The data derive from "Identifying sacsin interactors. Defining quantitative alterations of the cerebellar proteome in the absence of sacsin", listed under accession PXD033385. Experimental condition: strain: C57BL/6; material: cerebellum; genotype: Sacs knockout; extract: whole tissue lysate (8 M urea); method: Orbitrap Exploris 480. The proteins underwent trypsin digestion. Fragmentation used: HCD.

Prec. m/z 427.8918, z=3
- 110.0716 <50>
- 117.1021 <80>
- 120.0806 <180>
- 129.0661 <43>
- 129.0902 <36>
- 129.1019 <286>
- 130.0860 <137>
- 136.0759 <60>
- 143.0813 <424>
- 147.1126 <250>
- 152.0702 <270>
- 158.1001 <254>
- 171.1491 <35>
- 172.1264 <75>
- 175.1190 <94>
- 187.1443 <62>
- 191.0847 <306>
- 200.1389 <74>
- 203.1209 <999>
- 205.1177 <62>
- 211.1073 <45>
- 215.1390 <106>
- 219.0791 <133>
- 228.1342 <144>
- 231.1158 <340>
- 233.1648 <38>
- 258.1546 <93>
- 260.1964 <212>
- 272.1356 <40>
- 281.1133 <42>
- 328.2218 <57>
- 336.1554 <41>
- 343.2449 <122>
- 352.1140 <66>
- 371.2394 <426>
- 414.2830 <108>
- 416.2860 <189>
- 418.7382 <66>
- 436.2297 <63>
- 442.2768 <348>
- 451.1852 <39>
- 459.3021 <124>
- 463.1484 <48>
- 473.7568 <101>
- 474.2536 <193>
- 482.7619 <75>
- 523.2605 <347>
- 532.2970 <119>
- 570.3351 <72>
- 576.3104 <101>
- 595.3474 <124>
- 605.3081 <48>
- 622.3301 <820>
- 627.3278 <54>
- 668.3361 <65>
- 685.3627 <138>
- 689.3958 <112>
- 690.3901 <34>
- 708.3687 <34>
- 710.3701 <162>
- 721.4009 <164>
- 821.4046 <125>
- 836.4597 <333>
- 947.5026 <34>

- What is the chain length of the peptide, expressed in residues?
  Residue count: 11.

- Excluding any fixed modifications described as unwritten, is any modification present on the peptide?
  Negative.

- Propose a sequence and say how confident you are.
  SMVQFIGRESK
Estimated confidence: 0.99
Lower-ranked matches: none close

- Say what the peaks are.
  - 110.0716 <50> none
- 117.1021 <80> none
- 120.0806 <180> imm F
- 129.0661 <43> none
- 129.0902 <36> none
- 129.1019 <286> y1-H2O+
- 130.0860 <137> y1-NH3+
- 136.0759 <60> none
- 143.0813 <424> none
- 147.1126 <250> y1+
- 152.0702 <270> none
- 158.1001 <254> none
- 171.1491 <35> none
- 172.1264 <75> none
- 175.1190 <94> none
- 187.1443 <62> none
- 191.0847 <306> a2+
- 200.1389 <74> none
- 203.1209 <999> none
- 205.1177 <62> none
- 211.1073 <45> none
- 215.1390 <106> none
- 219.0791 <133> b2+
- 228.1342 <144> none
- 231.1158 <340> none
- 233.1648 <38> none
- 258.1546 <93> none
- 260.1964 <212> none
- 272.1356 <40> none
- 281.1133 <42> none
- 328.2218 <57> none
- 336.1554 <41> none
- 343.2449 <122> none
- 352.1140 <66> none
- 371.2394 <426> none
- 414.2830 <108> none
- 416.2860 <189> none
- 418.7382 <66> y7++
- 436.2297 <63> none
- 442.2768 <348> none
- 451.1852 <39> none
- 459.3021 <124> none
- 463.1484 <48> none
- 473.7568 <101> y8-H2O++
- 474.2536 <193> y8-NH3++
- 482.7619 <75> y8++
- 523.2605 <347> none
- 532.2970 <119> y9++
- 570.3351 <72> none
- 576.3104 <101> y5+
- 595.3474 <124> none
- 605.3081 <48> none
- 622.3301 <820> none
- 627.3278 <54> none
- 668.3361 <65> none
- 685.3627 <138> none
- 689.3958 <112> y6+
- 690.3901 <34> none
- 708.3687 <34> none
- 710.3701 <162> none
- 721.4009 <164> none
- 821.4046 <125> none
- 836.4597 <333> y7+
- 947.5026 <34> y8-NH3+